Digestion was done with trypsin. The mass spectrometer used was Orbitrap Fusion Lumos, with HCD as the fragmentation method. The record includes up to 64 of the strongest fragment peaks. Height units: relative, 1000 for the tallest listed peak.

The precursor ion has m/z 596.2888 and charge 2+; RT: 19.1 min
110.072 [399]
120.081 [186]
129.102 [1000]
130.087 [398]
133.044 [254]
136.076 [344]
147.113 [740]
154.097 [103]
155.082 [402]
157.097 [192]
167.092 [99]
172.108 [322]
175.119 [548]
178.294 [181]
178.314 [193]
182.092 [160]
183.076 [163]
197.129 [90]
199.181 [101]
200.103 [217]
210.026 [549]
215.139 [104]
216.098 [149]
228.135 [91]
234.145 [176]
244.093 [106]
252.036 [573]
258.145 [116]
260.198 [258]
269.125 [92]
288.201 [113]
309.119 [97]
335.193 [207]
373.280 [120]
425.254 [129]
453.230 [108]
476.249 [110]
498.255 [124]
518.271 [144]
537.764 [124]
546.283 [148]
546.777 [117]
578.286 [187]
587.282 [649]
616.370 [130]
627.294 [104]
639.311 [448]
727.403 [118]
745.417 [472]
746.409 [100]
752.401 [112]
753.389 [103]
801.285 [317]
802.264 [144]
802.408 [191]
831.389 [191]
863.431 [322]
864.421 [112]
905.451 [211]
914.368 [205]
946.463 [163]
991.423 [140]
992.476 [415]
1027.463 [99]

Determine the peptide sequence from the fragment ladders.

Neutral mass 1190.563 Da (precursor m/z 596.2888, 2+).

y series, C-terminal end first, starting from the mass of water plus a proton (19.018):
y1 147.113: +128.095 = K
y2 260.198: +113.085 = L/I
y3 373.280: +113.082 = L/I
y5 616.370: +243.090 = maybe D + Q, or E + N, or G + W; order not shown
y6 745.417: +129.047 = E
y7 905.451: +160.034 = C(+57.02)
y8 992.476: +87.025 = S
Whole peptide (MH+) minus the last y ion: 199.09 = maybe A + Q; order not shown

Sequence with mass gaps: <gap 199.09>SC(+57.02)E<gap 243.090>LLK. Leu and Ile weigh the same, so both are written L.

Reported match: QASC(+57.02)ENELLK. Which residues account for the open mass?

199.09: QA, 199.096 by calculation
243.090: NE, 243.086 by calculation
Peptide mass: 1190.560 Da (calculated).

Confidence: firm
Assigned peaks: 129.102 y1-H2O, 130.087 y1-NH3, 133.044 Imm-C(cam), 147.113 y1, 172.108 a2, 182.092 b2-H2O, 183.076 b2-NH3, 200.103 b2, 260.198 y2, 269.125 b3-H2O, 373.280 y3, 453.230 y7++, 587.282 parent-H2O++, 616.370 y5, 727.403 y6-H2O, 745.417 y6, 801.285 b7-H2O, 802.264 b7-NH3, 905.451 y7, 914.368 b8-H2O, 992.476 y8, 1027.463 b9-H2O